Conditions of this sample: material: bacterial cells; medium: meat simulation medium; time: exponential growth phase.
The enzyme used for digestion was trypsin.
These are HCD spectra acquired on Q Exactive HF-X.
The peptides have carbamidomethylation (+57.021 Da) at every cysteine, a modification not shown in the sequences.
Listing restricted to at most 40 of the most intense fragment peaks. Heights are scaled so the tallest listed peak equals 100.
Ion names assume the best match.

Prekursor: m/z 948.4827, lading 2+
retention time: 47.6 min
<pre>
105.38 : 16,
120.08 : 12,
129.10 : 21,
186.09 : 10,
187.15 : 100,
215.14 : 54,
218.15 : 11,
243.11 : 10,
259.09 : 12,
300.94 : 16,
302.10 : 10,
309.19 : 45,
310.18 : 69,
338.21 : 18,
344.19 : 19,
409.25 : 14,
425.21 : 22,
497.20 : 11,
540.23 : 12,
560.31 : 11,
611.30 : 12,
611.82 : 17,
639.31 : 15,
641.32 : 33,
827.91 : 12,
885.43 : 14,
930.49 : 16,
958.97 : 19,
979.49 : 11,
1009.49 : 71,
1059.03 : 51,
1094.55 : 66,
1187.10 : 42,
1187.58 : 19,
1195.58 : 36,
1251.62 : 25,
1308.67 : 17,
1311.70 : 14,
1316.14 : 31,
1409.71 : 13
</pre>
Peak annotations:
- 979.49: y8
- 1195.58: y10
- 1308.67: y11
- 1409.71: y12
Candidates:
- LMNQTITDYQIEEAAR (0.90)
Formula: C80H130N22O29S
Monoisotopic mass: 1894.9095 Da
Precursor mass error: +21.8 ppm
Intensity explained: 7%
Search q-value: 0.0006
Organism: Carnobacterium maltaromaticum
Measured neutral mass: 1894.951 Da
Order not shown by the fragments: L1-Q4, T7-D8, Y9-R16